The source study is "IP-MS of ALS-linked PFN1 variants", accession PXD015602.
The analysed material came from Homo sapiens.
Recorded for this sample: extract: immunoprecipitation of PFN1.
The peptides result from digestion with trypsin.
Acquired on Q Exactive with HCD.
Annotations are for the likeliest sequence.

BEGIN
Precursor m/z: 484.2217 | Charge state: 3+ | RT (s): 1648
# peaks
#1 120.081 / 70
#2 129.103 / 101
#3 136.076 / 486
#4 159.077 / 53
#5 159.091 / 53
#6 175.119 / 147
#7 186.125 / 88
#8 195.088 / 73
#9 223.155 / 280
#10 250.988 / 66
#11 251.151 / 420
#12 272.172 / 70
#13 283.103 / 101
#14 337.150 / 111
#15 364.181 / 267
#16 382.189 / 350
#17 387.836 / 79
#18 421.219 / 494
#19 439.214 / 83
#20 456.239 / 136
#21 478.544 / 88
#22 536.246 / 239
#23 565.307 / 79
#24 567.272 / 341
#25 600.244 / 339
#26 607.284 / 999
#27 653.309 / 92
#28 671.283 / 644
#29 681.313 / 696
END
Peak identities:
| m/z | ion |
|---|---|
| 175.12 | y1 |
| 600.24 | y4 |
| 671.28 | y5 |
| 251.15 | b2 |
| 382.19 | b3 |
| 439.21 | b4 |
| 567.27 | b5 |
| 681.31 | b6 |
| 421.22 | y3-CH4SO |
| 536.25 | y4-CH4SO |
| 607.28 | y5-CH4SO |
| 364.18 | b3-H2O |
| 223.16 | a2 |
| 478.54 | parent-NH3^3+ |
| 136.08 | Y immonium |
Best hit: HIMGQNVADYM[Oxidation]R
Assignment confidence: very strong, 99%
Alternative assignments: nothing close
PTMs: oxidation on M11
Elemental formula: C60H95N19O19S2
Backbone bonds with an ion: 8 of 11
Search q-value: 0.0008
Protein: Large ribosomal subunit protein uL18 (RPL5, P46777)
Observed mass: 1449.643 Da
Residues whose order the peaks leave open: H1-I2, D9-M11